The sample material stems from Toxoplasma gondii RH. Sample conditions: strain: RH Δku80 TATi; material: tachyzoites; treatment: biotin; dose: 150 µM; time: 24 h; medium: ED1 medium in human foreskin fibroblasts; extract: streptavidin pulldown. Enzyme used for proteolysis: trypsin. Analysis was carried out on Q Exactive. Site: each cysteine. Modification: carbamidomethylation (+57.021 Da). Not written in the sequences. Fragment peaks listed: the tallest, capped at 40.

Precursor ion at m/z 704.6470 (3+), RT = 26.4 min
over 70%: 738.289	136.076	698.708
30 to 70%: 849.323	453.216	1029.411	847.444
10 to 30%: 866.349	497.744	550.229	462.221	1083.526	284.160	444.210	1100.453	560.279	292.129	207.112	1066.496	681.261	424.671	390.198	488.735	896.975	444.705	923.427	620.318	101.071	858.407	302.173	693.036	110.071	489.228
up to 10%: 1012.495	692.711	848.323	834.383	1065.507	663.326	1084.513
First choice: QPHVFASSSAAYQGMCNEK
Confidence in the match: 90%
Modifications: only the fixed ones | Elemental formula: C89H134N26O30S2 | Calculated mass: 2110.9201 Da | Precursor mass error: -0.4 ppm | Explained intensity: 61% | Bond coverage: 7 of 18 | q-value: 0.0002 | Species: Toxoplasma gondii | Residues whose order the peaks leave open: Q1-A10, N17-K19
Labelled peaks:
101.071,a1
110.071,H immonium
136.076,Y immonium
292.129,int. YQ
390.198,y3
424.671,y7-H2O++
462.221,b9-H2O++
497.744,b10-H2O++
550.229,y4
663.326,b6-NH3
681.261,y5
738.289,y6
849.323,y7-NH3
866.349,y7
923.427,b9-H2O
1012.495,b10
1029.411,y8
1065.507,b11-H2O
1066.496,b11-NH3
1083.526,b11
1100.453,y9